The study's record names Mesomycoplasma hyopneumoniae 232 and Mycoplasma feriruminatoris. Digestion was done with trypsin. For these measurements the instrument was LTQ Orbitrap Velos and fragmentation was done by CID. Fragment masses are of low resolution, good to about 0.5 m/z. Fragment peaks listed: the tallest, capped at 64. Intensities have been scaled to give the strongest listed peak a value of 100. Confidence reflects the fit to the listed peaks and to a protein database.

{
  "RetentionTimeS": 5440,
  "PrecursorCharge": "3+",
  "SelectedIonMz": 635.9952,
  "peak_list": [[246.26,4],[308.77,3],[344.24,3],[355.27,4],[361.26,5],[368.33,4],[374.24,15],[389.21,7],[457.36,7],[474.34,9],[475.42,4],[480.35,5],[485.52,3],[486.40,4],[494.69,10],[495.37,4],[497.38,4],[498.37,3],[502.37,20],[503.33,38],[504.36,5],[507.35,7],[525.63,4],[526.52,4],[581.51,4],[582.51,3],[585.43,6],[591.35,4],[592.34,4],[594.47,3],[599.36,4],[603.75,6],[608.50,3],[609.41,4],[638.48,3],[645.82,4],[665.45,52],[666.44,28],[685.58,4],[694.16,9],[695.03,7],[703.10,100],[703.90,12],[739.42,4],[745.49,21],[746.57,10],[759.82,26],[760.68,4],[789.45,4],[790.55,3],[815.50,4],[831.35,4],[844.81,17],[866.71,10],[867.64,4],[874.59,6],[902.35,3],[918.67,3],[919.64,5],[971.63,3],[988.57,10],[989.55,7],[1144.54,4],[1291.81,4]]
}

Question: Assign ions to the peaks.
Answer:
246.26,y2 +AR
374.24,y3 +Q
503.33,y4 +E
308.77,y5²⁺ +L
745.49,y6 +E
874.59,y7 +E
988.57,y8 +N
494.69,y8²⁺
1144.54,y10 +GV
703.10,y12²⁺ +YP
759.82,y13²⁺ +L
844.81,y15²⁺ +GL
389.21,b4
502.37,b5 +L
665.45,b6 +Y
918.67,b9 +PGV
581.51,b11²⁺ +NE
866.71,b16²⁺
599.36,y5-NH3
361.26,a4
474.34,a5
504.36,y4 13C
666.44,b6 13C
746.57,y6 13C
989.55,y8 13C

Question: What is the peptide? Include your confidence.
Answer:
* AFGLLYPGVNEELEQAR (prob. 0.99)

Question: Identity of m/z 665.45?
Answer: The annotation at m/z 665.45 is b6, which stands for the first 6 residues (AFGLLY), charge 1+.